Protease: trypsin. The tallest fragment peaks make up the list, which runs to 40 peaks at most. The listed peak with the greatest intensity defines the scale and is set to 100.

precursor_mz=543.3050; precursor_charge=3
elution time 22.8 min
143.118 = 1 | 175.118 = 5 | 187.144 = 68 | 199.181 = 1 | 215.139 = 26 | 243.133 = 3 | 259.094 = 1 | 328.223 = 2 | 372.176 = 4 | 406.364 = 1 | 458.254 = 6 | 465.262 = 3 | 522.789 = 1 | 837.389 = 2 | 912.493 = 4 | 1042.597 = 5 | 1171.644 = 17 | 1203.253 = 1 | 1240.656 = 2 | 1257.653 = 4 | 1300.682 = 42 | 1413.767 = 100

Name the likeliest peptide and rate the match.
TLLEEIMALRPWR 99%

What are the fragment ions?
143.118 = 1 ? | 175.118 = 5 y1 | 187.144 = 68 a2 | 199.181 = 1 ? | 215.139 = 26 b2 | 243.133 = 3 LE internal | 259.094 = 1 EE internal | 328.223 = 2 b3 | 372.176 = 4 LEE internal | 406.364 = 1 ? | 458.254 = 6 y3 | 465.262 = 3 y7++ | 522.789 = 1 ? | 837.389 = 2 ? | 912.493 = 4 y7-NH3 | 1042.597 = 5 y8 | 1171.644 = 17 y9 | 1203.253 = 1 ? | 1240.656 = 2 ? | 1257.653 = 4 ? | 1300.682 = 42 y10 | 1413.767 = 100 y11

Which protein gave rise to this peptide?
tRNA U34 carboxymethyltransferase (cmoB, O25173, Helicobacter pylori), residues 12 to 24.

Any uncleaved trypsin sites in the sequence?
No site was missed.

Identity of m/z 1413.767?
Ion: y11. m/z: 1413.767. Corresponds to the last 11 residues (LEEIMALRPWR), charge 1+.